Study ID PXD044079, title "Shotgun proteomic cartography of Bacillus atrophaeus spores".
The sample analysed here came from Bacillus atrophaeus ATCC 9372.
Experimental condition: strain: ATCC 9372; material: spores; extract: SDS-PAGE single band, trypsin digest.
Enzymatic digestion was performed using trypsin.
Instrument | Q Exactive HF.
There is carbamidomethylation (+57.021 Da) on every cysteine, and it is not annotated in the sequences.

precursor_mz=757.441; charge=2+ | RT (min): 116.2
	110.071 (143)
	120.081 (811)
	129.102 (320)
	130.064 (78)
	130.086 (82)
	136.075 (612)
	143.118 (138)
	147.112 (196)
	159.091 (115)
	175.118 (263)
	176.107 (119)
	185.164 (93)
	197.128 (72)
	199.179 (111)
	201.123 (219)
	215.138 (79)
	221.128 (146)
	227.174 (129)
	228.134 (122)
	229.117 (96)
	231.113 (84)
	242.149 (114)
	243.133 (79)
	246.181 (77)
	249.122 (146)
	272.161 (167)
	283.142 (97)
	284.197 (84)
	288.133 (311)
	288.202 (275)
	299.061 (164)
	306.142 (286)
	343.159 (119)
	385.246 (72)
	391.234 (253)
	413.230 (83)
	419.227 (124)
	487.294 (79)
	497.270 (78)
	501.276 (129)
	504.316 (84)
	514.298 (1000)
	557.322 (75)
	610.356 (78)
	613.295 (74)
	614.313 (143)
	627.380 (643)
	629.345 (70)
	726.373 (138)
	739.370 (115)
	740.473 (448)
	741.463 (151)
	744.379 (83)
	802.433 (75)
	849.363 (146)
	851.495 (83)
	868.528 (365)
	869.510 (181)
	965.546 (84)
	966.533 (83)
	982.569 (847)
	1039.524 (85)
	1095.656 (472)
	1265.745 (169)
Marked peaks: 175.118 is y1+, 288.202 is y2+, 514.298 is y4+, 627.380 is y5+, 740.473 is y6+, 868.528 is y7+, 982.569 is y8+, 1095.656 is y9+, 1265.745 is y11+, 249.122 is b2+, 306.142 is b3+, 419.227 is b4+, 497.270 is y4-NH3+, 610.356 is y5-NH3+, 851.495 is y7-NH3+, 965.546 is y8-NH3+, 231.113 is b2-H2O+, 288.133 is b3-H2O+, 221.128 is a2+, 391.234 is a4+, 199.179 is internal-LL-CO, 215.138 is internal-EI-CO, 227.174 is internal-LL, 228.134 is internal-LN, 242.149 is internal-QI, 243.133 is internal-EI, 272.161 is internal-TGL, 284.197 is internal-GLL, 385.246 is internal-TGLL, 120.081 is F immonium
Suggested sequence: FTGLLNQILPEIR (confidence 99%)
Mods: none
Formula: C70H116N18O19
Matched intensity: 64%
Backbone bonds with an ion: 10 of 12
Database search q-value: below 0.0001
Source protein: Efflux transporter (ATP-binding and permease protein) (BATR1942_15315, A0ABM5M1D1)
Position in protein: 202-214
Measured neutral mass: 1512.867 Da